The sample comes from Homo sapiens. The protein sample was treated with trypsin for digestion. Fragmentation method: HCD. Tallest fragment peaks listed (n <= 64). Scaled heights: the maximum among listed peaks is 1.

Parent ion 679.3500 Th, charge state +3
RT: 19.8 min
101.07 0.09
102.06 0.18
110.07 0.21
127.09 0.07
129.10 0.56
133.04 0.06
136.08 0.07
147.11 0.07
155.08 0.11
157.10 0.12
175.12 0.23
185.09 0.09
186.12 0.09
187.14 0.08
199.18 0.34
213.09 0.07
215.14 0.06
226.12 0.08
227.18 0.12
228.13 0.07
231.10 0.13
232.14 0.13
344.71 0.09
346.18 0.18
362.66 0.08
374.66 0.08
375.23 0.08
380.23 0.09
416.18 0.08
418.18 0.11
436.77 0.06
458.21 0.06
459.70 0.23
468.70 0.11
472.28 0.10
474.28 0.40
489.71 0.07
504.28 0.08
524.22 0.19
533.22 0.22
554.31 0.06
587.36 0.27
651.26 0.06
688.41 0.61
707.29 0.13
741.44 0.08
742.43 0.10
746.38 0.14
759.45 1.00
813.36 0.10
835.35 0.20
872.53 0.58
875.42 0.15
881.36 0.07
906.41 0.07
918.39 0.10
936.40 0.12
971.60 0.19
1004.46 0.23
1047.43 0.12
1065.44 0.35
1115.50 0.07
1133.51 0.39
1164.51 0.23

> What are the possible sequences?
1. SPGPHC(cam)AQTEVIATLKNGR (very strong, 99%)

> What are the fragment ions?
imm. Q (101.07), imm. E (102.06), imm. H (110.07), internal PG-28 (127.09), imm. C(cam) (133.04), internal PG (155.08), a_2 (157.10), y_1 (175.12), b_2 (185.09), internal TL-28 (187.14), internal TE-18 (213.09), internal TL (215.14), internal TE (231.10), y_2 (232.14), y_6^2+ (344.71), y_3 (346.18), y_7^2+ (380.23), b_8^2+ (418.18), y_8^2+ (436.77), b_5-18 (458.21), b_9-18^2+ (459.70), b_9^2+ (468.70), y_4 (474.28), b_10-18^2+ (524.22), b_10^2+ (533.22), y_5 (587.36), y_6 (688.41), b_7 (707.29), y_7-18 (741.44), y_7-17 (742.43), y_7 (759.45), b_8 (835.35), y_8 (872.53), b_9-18 (918.39), b_9 (936.40), y_9 (971.60), b_10-18 (1047.43), b_10 (1065.44), b_11 (1164.51)

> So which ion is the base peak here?
That's y_7 at m/z 759.45, in other words the last 7 residues (ATLKNGR), charge 1+.

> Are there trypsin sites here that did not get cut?
No cut occurred after K16, so the count is 1.